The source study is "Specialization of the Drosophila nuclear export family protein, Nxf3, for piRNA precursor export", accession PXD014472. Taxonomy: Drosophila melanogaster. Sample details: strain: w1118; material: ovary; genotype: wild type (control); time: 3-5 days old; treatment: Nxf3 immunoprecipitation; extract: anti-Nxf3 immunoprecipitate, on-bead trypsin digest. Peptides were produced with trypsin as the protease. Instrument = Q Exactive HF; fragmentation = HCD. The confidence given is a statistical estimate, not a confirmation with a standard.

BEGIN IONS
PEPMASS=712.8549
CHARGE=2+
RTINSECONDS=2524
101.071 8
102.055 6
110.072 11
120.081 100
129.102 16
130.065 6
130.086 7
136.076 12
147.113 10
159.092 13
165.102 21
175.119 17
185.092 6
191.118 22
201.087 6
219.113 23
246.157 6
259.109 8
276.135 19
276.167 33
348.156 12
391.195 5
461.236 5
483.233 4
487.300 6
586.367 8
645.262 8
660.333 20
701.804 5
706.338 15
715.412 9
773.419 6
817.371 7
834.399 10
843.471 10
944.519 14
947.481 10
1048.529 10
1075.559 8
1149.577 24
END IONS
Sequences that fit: {"FQTTLQSLDDTR": 0.99}
Mods: none
Cleavages seen: 8 of 11
Precursor neutral mass: 1423.695 Da
Order taken from the database: F1-Q2, S7-D9
Explained peaks: imm(F) at 120.081, y2 at 276.167, y10 at 1149.577, b2 at 276.135, y1 at 175.119, y6 at 706.338, y7 at 834.399, y9 at 1048.529, y8 at 947.481, imm(Q) at 101.071, b2-NH3 at 259.109, y7-NH3 at 817.371, y3 at 391.195